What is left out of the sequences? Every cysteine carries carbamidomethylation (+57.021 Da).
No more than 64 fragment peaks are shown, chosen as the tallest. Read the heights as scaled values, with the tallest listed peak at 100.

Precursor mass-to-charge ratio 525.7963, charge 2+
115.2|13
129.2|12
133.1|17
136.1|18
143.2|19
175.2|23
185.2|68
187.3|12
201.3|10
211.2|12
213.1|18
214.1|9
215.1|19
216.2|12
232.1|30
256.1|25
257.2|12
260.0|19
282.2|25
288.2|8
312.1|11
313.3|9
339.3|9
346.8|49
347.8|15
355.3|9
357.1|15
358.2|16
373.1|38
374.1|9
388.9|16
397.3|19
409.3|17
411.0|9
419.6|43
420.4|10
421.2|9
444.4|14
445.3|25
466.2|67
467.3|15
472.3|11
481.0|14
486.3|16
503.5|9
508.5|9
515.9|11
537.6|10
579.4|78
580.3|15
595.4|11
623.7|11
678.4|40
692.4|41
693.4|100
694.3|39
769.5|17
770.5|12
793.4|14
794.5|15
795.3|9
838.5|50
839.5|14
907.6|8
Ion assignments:
ion	m/z
y1	175.2
a2	185.2
b2	213.1
y2	312.1
b3-H2O	355.3
b3	373.1
b3 isotope	374.1
y3	409.3
y7++	419.6
y4	466.2
y4 isotope	467.3
b4	472.3
y5	579.4
y5 isotope	580.3
y6	678.4
y7	838.5
y7 isotope	839.5
Best match: LVCVLGPHR
Confidence: 0.99
Modified residues: only the fixed ones
Formula: C46H79N15O11S
Monoisotopic mass: 1049.5804 Da
Explained intensity: 39%
Backbone bonds with an ion: 7 of 8
Observed mass: 1049.578 Da
Order not shown by the fragments: L1-V2

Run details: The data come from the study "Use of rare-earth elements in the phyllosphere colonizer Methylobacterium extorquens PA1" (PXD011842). Source species: Methylorubrum extorquens PA1. Recorded for this sample: strain: PA1; material: bacterial cells. The peptides result from digestion with trypsin. Instrument used: Orbitrap Fusion. Fragmentation used: HCD. Fragment m/z values are accurate only to about 0.5.